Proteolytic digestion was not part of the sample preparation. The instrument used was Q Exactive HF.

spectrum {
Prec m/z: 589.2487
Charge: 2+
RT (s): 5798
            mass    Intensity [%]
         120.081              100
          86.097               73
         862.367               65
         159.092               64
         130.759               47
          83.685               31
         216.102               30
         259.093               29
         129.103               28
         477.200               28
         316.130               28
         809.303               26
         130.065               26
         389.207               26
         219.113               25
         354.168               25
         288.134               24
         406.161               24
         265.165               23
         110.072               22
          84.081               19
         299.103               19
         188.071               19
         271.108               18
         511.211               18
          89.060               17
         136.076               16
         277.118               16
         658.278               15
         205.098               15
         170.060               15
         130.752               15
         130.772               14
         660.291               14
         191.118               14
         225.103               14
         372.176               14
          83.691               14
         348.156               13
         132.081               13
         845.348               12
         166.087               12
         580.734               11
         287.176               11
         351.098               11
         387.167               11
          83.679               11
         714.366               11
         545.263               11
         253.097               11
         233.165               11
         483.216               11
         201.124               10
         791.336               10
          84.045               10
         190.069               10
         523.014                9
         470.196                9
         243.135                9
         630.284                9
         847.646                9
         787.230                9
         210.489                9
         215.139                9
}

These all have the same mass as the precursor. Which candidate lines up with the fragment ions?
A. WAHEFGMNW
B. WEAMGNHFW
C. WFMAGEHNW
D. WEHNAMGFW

Answer: B, WEAMGNHFW.

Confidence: very strong
What each peak is:
E-H2O immonium	84.045
H immonium	110.072
F immonium	120.081
W immonium	159.092
y1+	205.098
a2+	288.134
b2+	316.130
b3+	387.167
p-NH3++	580.734
y5+	660.291
y6+	791.336
b7-NH3+	809.303
y7-NH3+	845.348
y7+	862.367